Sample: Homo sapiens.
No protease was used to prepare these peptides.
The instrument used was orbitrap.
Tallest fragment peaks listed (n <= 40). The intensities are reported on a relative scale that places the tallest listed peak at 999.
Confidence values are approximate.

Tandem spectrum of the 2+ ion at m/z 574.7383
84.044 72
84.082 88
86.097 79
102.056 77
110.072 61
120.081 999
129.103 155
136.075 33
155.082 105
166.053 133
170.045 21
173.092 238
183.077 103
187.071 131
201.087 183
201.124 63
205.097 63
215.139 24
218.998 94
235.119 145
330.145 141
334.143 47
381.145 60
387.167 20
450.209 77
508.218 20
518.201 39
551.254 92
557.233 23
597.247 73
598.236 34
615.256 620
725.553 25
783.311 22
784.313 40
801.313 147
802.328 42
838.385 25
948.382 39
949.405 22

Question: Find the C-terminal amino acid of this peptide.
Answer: M (methionine).

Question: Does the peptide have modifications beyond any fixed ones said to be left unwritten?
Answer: Yes, oxidation on M10.

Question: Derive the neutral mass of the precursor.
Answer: 1147.462 Da, which is the difference m/z − 1.00728 multiplied by 2.

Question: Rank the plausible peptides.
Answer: EAFGEPHSQM[+15.9949]
Assignment confidence: almost certain

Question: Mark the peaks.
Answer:
imm E-H2O 84.044
a1 102.056
imm H 110.072
imm F 120.081
y1 166.053
a2 173.092
b2-H2O 183.077
GE internal 187.071
b2 201.087
FG internal 205.097
PH internal 235.119
b3-H2O 330.145
y3 381.145
b4-H2O 387.167
PHSQ internal 450.209
y4 518.201
y5-CH4SO 551.254
y5-H2O 597.247
y5-NH3 598.236
y5 615.256
y7-H2O 783.311
y7 801.313
y8 948.382

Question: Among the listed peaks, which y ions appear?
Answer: y1, y3, y4, y5, y7 and y8.

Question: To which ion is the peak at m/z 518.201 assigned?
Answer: The ion at m/z 518.201 is y4, corresponding to the last 4 residues (HSQM), charge 1+.